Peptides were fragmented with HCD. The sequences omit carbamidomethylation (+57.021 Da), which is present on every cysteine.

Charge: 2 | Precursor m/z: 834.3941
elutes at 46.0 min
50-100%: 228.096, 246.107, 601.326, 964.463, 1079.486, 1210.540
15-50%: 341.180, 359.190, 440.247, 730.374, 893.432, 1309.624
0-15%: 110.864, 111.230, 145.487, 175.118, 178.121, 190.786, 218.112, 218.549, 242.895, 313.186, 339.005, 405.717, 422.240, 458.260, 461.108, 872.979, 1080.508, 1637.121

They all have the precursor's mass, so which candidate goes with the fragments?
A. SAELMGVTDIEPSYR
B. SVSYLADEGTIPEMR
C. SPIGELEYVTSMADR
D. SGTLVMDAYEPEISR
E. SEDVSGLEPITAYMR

D, which is SGTLVMDAYEPEISR.

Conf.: near certain
Peak labels: 175.12 (y(1)), 601.33 (y(5)), 730.37 (y(6)), 893.43 (y(7)), 964.46 (y(8)), 1079.49 (y(9)), 1210.54 (y(10)), 1309.62 (y(11)), 246.11 (b(3)), 359.19 (b(4)), 458.26 (b(5)), 228.10 (b(3)-H2O), 341.18 (b(4)-H2O), 440.25 (b(5)-H2O), 218.11 (a(3))